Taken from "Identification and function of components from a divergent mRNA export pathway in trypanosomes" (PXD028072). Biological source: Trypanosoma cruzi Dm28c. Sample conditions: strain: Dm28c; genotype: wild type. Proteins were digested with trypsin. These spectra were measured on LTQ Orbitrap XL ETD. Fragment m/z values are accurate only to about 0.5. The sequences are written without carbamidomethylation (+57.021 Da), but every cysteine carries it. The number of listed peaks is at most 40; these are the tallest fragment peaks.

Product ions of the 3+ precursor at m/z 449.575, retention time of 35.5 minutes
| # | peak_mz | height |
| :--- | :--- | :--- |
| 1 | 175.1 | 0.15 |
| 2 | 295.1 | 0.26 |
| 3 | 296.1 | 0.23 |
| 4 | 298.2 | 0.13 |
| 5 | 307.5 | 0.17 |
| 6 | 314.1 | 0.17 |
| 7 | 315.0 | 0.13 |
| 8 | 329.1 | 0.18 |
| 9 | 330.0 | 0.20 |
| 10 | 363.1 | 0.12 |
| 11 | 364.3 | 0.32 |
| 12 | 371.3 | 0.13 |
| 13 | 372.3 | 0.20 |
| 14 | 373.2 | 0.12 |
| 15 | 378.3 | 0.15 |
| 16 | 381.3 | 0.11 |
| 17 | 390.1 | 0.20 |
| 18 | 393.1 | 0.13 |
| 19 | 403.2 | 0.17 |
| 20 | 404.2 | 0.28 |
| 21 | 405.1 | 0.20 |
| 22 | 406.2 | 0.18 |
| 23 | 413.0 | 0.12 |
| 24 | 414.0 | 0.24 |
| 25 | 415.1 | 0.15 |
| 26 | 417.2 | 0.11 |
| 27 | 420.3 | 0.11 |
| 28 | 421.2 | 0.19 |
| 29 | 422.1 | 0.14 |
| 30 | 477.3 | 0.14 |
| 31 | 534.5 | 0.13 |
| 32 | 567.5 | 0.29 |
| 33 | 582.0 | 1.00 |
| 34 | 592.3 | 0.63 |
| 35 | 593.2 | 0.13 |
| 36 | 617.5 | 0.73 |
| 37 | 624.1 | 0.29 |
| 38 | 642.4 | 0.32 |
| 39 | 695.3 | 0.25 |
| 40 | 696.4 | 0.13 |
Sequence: IASRDVIDAVCK (0.99)
Modified residues: only the fixed ones; Formula: C56H99N17O19S; Species: Trypanosoma cruzi; Observed mass: 1345.703 Da; Order taken from the database: S3-V6, A9-K12
Annotated peaks:
378.3	b7++
477.3	y4
582.0	y10++
592.3	y5
593.2	y5 13C
617.5	y11++
642.4	b6